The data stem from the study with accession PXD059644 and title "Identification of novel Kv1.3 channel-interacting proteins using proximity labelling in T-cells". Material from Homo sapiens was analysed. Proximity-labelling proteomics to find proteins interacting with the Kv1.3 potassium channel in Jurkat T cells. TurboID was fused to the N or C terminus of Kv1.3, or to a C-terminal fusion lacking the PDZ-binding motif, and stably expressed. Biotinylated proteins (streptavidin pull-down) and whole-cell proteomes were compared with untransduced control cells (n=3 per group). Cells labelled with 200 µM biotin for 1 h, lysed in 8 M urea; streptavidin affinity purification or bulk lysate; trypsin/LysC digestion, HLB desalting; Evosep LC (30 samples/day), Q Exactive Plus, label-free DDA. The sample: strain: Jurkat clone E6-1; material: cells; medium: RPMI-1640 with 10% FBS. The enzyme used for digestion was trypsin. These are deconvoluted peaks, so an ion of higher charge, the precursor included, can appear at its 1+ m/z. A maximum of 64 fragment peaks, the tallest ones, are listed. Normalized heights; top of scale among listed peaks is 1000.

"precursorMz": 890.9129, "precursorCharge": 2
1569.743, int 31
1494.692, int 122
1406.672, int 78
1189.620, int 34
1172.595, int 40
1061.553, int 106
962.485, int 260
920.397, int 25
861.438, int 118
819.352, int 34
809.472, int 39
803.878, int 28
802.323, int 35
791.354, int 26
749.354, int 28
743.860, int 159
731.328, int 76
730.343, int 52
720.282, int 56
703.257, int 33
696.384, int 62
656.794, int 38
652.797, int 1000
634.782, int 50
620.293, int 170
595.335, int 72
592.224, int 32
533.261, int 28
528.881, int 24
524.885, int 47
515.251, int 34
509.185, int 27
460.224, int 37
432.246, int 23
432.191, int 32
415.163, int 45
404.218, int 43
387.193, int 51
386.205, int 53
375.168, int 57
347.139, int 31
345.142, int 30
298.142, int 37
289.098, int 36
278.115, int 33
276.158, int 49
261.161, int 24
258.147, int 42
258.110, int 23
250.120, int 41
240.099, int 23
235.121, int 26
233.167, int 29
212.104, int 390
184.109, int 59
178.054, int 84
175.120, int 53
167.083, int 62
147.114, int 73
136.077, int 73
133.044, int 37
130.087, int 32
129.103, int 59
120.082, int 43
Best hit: PNYGC(+57.02)QVTIQSEQEK
Conf.: 99%
Modified residues: carbamidomethylation on C5; Formula: C74H117N21O28S; Calculated monoisotopic mass: 1779.8098 Da; Mass error: +0.8 ppm; Explained intensity: 55%; Species: Homo sapiens; Stretches of unproven order: P1-N2, I9-Q10
Explained peaks: 147.114: y1, 276.158: y2, 404.218: y3, 533.261: y4, 620.293: y5, 861.438: y7, 962.485: y8, 1061.553: y9, 1189.620: y10, 1406.672: y12, 1569.743: y13, 212.104: b2, 375.168: b3, 432.191: b4, 592.224: b5, 720.282: b6, 819.352: b7, 920.397: b8, 129.103: y1-H2O, 130.087: y1-NH3, 258.147: y2-H2O, 386.205: y3-H2O, 387.193: y3-NH3, 515.251: y4-H2O, 730.343: y6-H2O, 731.328: y6-NH3, 1172.595: y10-NH3, 415.163: b4-NH3, 703.257: b6-NH3, 802.323: b7-NH3, 184.109: a2, 791.354: a7, 240.099: internal EQ-H2O, 250.120: internal NY-CO, 258.110: internal EQ, 278.115: internal NY, 289.098: internal C(+57.02)Q, 345.142: internal QSE, 509.185: internal YGC(+57.02)Q, 133.044: imm. C(cam), 136.077: imm. Y